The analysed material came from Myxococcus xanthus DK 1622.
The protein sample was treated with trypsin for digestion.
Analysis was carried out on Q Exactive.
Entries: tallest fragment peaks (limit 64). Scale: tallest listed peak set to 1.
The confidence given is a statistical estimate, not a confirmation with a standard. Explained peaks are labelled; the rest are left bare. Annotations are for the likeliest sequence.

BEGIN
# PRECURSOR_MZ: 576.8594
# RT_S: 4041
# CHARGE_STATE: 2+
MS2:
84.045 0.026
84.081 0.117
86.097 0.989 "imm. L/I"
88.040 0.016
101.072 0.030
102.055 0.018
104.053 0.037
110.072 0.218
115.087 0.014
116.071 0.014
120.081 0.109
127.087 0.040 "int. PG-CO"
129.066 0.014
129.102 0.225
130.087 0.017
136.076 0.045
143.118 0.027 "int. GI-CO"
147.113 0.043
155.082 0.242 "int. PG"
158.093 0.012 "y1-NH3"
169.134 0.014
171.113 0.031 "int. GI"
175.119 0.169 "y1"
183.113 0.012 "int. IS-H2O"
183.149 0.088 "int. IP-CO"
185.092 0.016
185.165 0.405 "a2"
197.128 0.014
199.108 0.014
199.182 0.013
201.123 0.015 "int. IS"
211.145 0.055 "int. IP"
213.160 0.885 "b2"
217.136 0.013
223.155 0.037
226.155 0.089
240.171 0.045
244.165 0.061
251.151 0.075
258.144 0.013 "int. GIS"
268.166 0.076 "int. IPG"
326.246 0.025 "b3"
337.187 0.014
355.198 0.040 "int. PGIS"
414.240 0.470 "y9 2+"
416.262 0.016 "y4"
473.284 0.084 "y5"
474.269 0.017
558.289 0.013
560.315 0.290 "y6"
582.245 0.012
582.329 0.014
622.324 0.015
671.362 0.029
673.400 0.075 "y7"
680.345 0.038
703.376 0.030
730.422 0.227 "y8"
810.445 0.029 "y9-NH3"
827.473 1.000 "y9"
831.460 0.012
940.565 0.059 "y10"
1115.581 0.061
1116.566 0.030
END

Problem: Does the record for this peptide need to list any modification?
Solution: No, there is none to report.

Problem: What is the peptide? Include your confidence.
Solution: VLIPGISGGIAR
Chance of being right: 0.99
Alternative assignments: none